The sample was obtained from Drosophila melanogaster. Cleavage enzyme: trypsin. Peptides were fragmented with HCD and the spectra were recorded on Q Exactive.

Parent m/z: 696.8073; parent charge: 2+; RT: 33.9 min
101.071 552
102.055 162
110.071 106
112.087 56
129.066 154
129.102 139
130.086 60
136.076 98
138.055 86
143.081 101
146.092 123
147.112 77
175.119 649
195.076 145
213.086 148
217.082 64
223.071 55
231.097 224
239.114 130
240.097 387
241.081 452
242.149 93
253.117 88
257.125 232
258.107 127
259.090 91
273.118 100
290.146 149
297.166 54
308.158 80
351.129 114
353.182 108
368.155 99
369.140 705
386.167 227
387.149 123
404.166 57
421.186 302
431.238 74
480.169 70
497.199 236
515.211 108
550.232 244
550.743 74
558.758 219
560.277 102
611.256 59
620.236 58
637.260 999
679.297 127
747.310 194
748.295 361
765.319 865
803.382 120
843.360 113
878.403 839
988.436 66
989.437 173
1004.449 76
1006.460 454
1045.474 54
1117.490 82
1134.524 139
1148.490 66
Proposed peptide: EEQQLQSEMDR
Match probability: 99%
Molecular formula: C54H89N17O24S
Calculated monoisotopic mass: 1391.5987 Da
Mass error: +1.0 ppm
Share of listed intensity explained: 77%
Cleavages seen: 9 of 10
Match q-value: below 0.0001
Measured neutral mass: 1391.600 Da
Order taken from the database: none
Identified fragments: imm Q 101.07; a1 102.06; imm R-NH3 112.09; y1 175.12; int. SE 217.08; a2 231.10; int. EQ-H2O 240.10; b2-H2O 241.08; int. QL 242.15; int. QQ 257.13; int. EQ 258.11; b2 259.09; y2-NH3 273.12; y2 290.15; int. EQQ-H2O 368.16; b3-H2O 369.14; int. EQQ 386.17; b3 387.15; y3 421.19; b4-H2O 497.20; b4 515.21; y4 550.23; y9-H2O^2+ 558.76; y5-NH3 620.24; y5 637.26; y6-H2O 747.31; y6-NH3 748.30; y6 765.32; y7 878.40; y8-NH3 989.44; y8 1006.46; y9-NH3 1117.49; y9 1134.52